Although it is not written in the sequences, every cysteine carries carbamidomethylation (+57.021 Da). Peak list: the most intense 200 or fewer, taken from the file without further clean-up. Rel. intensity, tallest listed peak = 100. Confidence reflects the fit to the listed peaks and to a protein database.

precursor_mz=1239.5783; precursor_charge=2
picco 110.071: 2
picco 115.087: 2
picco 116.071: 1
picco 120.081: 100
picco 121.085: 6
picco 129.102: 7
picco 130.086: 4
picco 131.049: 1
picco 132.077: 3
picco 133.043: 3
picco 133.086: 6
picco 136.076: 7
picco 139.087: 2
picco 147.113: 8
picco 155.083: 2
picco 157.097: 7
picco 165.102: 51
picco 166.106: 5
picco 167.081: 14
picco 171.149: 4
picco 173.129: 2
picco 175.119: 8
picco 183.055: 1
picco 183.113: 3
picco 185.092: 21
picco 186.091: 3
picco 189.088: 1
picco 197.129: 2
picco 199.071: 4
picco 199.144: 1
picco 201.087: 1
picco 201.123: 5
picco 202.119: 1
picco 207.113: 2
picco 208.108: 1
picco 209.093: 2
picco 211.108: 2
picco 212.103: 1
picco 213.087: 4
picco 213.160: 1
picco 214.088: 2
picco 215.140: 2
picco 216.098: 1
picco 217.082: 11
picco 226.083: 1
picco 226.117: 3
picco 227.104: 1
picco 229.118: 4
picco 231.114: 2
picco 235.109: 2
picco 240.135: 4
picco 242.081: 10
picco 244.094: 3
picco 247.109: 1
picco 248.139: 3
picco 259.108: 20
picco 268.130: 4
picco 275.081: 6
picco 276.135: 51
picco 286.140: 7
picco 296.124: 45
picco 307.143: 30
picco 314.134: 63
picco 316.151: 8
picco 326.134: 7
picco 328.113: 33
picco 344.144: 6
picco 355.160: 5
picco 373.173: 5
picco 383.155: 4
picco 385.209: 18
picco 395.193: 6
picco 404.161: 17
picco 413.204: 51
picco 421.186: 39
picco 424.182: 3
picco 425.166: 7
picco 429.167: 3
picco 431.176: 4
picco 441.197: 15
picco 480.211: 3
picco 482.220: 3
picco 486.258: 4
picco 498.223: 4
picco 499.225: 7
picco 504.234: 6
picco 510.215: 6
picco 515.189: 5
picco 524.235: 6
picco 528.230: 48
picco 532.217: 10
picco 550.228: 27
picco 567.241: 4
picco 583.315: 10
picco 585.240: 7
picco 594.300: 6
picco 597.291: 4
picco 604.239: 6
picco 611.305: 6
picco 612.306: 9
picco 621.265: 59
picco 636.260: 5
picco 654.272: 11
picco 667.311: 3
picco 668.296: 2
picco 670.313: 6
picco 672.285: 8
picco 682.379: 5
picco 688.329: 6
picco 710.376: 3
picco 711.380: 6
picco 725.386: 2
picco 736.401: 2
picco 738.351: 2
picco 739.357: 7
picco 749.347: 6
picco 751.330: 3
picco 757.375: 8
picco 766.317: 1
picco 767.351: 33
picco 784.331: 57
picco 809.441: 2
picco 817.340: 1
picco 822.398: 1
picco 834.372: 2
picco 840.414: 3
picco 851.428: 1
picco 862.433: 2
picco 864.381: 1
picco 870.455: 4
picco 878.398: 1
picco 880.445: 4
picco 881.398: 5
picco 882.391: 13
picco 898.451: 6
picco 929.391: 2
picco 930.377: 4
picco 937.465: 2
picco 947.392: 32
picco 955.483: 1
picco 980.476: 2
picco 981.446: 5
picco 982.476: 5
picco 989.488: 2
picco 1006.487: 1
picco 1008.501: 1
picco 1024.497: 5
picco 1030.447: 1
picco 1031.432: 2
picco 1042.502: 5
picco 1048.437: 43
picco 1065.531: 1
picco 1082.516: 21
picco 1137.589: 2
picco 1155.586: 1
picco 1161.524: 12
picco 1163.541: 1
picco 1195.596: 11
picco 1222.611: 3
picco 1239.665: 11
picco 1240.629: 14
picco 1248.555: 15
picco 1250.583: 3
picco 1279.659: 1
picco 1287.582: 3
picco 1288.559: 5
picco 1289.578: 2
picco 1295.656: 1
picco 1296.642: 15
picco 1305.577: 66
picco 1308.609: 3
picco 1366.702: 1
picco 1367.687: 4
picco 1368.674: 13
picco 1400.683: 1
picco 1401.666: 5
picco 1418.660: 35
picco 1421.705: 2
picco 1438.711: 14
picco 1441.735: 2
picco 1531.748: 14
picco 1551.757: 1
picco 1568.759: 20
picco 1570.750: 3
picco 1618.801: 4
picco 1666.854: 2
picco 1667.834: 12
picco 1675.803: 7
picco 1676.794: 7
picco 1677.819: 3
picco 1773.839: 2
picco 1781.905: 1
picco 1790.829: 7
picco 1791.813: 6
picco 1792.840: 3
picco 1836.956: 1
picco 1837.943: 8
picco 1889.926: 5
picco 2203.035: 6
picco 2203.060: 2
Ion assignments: 120.081 = Imm-F | 121.085 = Imm-F isotope | 129.102 = y1-H2O | 130.086 = y1-NH3 | 133.043 = Imm-C(cam) | 136.076 = Imm-Y | 147.113 = y1 | 157.097 = int PS-CO | 167.081 = int PS-H2O | 173.129 = int SL-CO | 183.113 = int SL-H2O | 185.092 = int PS | 189.088 = int SE-CO | 197.129 = int IT-H2O | 199.071 = int SE-H2O | 201.087 = int AE | 201.123 = int SL | 207.113 = int YA-CO | 211.108 = int EV-H2O | 215.140 = int IT | 216.098 = int EN-CO | 217.082 = int SE | 226.083 = int EN-H2O | 226.117 = int QP | 229.118 = int EV | 235.109 = int YA | 244.094 = int EN | 248.139 = a2 | 259.108 = b2-NH3 | 275.081 = int NC | 276.135 = b2 | 296.124 = int PSE-H2O | 307.143 = y2 | 314.134 = int PSE | 316.151 = int SEV | 326.134 = int EVD-H2O | 344.144 = int EVD | 373.173 = int DGSL | 404.161 = y3-NH3 | 413.204 = int PSEV | 421.186 = y3 | 431.176 = int SEVD | 528.230 = int PSEVD | 532.217 = y4-H2O | 550.228 = y4 | 604.239 = y5-NH3 | 621.265 = y5 | 670.313 = b6-H2O | 688.329 = b6 | 757.375 = y13-H2O++ | 766.317 = y6-H2O | 784.331 = y6 | 929.391 = b9-H2O | 930.377 = b9-NH3 | 1048.437 = y8 | 1161.524 = y9 | 1248.555 = y10 | 1288.559 = y11-NH3 | 1305.577 = y11 | 1418.660 = y12 | 1675.803 = y15 | 1676.794 = y15 isotope | 1790.829 = y16 | 2203.035 = y20
First choice: FQPSEVDGSLLGSITYYAENCK (near certain, 99%)
Monoisotopic mass: 2477.1421 Da; Error: -0.0 ppm; Bond coverage: 14 of 21; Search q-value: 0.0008; Observed mass: 2477.142 Da

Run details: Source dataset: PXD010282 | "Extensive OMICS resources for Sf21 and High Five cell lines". Organisms in this study: Spodoptera frugiperda and Trichoplusia ni. Sample details: strain: Sf21; material: cells; extract: tryptic peptides, high pH reversed-phase prefractionated; method: MaxQuant Andromeda peak list, HCD FTMS. Proteins were proteolysed with trypsin. Charge deconvolution was applied to those fragments whose charge was readable.